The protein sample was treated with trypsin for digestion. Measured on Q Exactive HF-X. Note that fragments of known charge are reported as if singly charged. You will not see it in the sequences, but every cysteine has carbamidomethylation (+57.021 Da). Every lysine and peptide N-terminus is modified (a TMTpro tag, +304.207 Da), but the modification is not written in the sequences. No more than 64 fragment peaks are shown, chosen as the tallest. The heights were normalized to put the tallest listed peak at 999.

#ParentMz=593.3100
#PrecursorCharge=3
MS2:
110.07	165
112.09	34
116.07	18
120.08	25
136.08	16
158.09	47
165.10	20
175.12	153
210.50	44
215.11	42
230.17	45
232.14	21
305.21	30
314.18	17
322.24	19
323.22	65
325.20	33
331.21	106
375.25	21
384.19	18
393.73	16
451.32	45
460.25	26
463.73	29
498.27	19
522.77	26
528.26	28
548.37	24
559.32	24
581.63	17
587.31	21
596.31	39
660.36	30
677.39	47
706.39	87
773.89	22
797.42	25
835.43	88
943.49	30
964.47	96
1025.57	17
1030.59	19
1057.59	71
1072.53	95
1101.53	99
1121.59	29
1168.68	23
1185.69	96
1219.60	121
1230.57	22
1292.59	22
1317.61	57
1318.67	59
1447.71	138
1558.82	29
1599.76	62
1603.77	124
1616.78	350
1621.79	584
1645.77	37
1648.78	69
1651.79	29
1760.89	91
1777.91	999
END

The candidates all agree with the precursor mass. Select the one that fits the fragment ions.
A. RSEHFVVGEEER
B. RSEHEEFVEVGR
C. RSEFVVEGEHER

Select B (RSEHEEFVEVGR).

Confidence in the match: 0.99
Annotated peaks: [(110.07, "imm H"), (112.09, "imm R-NH3"), (120.08, "imm F"), (158.09, "y1-NH3"), (175.12, "y1"), (215.11, "y2-NH3"), (232.14, "y2"), (305.21, "tag ion"), (314.18, "y3-NH3"), (331.21, "y3"), (460.25, "y4"), (463.73, "b5-NH3(2+)"), (528.26, "b6-NH3(2+)"), (559.32, "y5"), (587.31, "prec-H2O(3+)"), (660.36, "b3-NH3"), (677.39, "b3"), (706.39, "y6"), (797.42, "b4-NH3"), (835.43, "y7"), (943.49, "b5"), (964.47, "y8"), (1072.53, "b6"), (1101.53, "y9"), (1219.60, "b7"), (1230.57, "y10"), (1317.61, "y11"), (1318.67, "b8"), (1447.71, "b9"), (1777.91, "prec")]